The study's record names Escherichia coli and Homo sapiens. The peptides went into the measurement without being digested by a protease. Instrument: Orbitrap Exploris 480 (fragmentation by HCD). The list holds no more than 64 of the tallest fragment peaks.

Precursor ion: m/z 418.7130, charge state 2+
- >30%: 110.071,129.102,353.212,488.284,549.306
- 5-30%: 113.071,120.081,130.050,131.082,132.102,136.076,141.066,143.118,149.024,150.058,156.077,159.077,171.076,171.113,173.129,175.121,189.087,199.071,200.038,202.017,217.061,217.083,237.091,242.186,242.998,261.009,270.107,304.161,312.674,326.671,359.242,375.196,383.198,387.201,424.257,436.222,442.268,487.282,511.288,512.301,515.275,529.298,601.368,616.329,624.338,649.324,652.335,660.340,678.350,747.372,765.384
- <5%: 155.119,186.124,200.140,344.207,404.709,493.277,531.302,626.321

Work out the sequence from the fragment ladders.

The precursor has m/z 418.7130 and charge 2+, which gives a neutral mass of 835.411 Da.

Start at 19.018 (water plus a proton) and follow the y series from the C-terminus:
y1 150.058: +131.040 = M
y2 237.091: +87.033 = S
y4 436.222: +199.131 = perhaps A + K (order unknown)
y5 549.306: +113.084 = L/I
y6 678.350: +129.044 = E
y7 765.384: +87.034 = S
Gap between the last y ion and the whole peptide (MH+): 71.03 = A

b ladder, starting at 1.007 for a proton, read from the N-terminus:
b2 159.077: +158.070 = perhaps A + S, or G + T (order unknown)
b(n) 529.298: +370.221 = residues left unassigned
From the last b ion up to MH+ less water: 289.11 = residues left unassigned

b 529.298 plus y 436.222 differs from the neutral mass plus two protons by 128.09 = K
b 529.298 plus y 237.091 differs from the neutral mass plus two protons by 71.04 = A

So the match is ASELKASM, and its mass works out to 835.411 Da. Telling L from I takes more than these masses.

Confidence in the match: 0.99
Identified fragments:
- 131.082: a2
- 141.066: b2-H2O
- 150.058: y1
- 159.077: b2
- 237.091: y2
- 270.107: b3-H2O
- 383.198: y7^2
- 436.222: y4
- 442.268: int(ELKA)
- 511.288: b5-H2O
- 529.298: b5
- 531.302: y5-H2O
- 549.306: y5
- 660.340: y6-H2O
- 678.350: y6
- 747.372: y7-H2O
- 765.384: y7